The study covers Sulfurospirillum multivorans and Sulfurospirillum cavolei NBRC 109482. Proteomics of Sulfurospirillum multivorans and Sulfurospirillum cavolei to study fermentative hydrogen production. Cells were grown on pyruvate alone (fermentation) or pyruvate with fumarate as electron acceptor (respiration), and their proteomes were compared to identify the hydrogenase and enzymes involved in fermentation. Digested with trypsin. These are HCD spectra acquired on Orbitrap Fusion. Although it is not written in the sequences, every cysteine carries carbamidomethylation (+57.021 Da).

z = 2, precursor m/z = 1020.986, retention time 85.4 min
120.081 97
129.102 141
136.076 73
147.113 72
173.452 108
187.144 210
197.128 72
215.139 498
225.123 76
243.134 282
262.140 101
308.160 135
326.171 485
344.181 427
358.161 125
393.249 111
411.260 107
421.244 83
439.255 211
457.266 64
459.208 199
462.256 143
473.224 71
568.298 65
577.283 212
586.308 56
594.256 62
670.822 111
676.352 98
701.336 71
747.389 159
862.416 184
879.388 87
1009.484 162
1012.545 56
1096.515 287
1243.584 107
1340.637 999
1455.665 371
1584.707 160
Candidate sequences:
1. ELTLEDPFSFDAVDSLDK	0.99
Theoretical neutral mass: 2039.9575 Da; Matched intensity: 84%; Cleavages seen: 15 of 17; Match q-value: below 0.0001; Precursor neutral mass: 2039.957 Da; Stretches of unproven order: E1-L2, S15-L16
Ions assigned:
120.081 97 Imm-F
129.102 141 y1-H2O
136.076 73 unknown
147.113 72 y1
173.452 108 unknown
187.144 210 unknown
197.128 72 unknown
215.139 498 a2
225.123 76 b2-H2O
243.134 282 b2
262.140 101 y2
308.160 135 unknown
326.171 485 b3-H2O
344.181 427 b3
358.161 125 LED internal
393.249 111 unknown
411.260 107 unknown
421.244 83 unknown
439.255 211 b4-H2O
457.266 64 b4
459.208 199 TLED internal
462.256 143 y4
473.224 71 unknown
568.298 65 b5-H2O
577.283 212 y5
586.308 56 b5
594.256 62 PFSFD internal
670.822 111 y12^2
676.352 98 y6
701.336 71 b6
747.389 159 y7
862.416 184 y8
879.388 87 unknown
1009.484 162 y9
1012.545 56 unknown
1096.515 287 y10
1243.584 107 y11
1340.637 999 y12
1455.665 371 y13
1584.707 160 y14